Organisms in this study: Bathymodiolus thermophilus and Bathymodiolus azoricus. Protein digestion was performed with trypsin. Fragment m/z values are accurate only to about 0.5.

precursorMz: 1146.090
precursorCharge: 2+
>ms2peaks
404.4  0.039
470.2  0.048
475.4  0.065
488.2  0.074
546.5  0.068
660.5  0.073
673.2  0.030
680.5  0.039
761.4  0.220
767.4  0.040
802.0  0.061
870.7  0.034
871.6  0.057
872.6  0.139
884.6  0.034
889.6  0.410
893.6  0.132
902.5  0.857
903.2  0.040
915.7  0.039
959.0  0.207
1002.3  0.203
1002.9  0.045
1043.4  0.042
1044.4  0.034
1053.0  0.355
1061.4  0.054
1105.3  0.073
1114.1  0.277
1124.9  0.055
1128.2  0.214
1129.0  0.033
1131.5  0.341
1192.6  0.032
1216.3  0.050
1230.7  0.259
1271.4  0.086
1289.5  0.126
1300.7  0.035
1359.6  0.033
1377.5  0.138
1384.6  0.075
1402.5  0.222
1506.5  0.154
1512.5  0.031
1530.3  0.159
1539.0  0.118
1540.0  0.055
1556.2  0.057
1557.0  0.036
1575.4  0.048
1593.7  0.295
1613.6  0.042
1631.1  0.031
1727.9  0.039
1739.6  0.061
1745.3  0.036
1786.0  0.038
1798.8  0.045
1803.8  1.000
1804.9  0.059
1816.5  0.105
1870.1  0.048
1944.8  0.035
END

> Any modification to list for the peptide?
Yes, the peptide has oxidation on M10.

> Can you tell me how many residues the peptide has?
22 residues.

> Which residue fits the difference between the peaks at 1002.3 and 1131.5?
Measured gap 129.2 versus residue mass 129.0: a match to glutamate (E).

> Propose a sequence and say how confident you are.
SVGMLPLSEM(ox)VEIQTNAAGVTK (confident)

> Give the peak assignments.
404.4: y4
470.2: b5-H2O
475.4: y5
488.2: b5
761.4: y8
767.4: b8-H2O
889.6: y9
893.6: y17-H2O 2+
902.5: y17 2+
959.0: y18 2+
1002.3: y10
1043.4: b10-H2O
1044.4: b10-H2O isotope
1053.0: y20 2+
1061.4: b10
1131.5: y11
1230.7: y12
1271.4: b12-H2O
1289.5: b12
1359.6: y13-H2O
1377.5: y13
1384.6: b13-H2O
1402.5: b13
1506.5: y14
1512.5: b14-H2O
1593.7: y15
1613.6: b15-H2O
1727.9: b16-H2O
1798.8: b17-H2O
1803.8: y17
1804.9: y17 isotope
1816.5: b17
1944.8: b19

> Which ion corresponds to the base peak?
m/z 1803.8 = y17; the last 17 residues (PLSEMVEIQTNAAGVTK), charge 1+.

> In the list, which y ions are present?
y4, y5, y8, y9, y10, y11, y12, y13, y14, y15, y17, y18 and y20.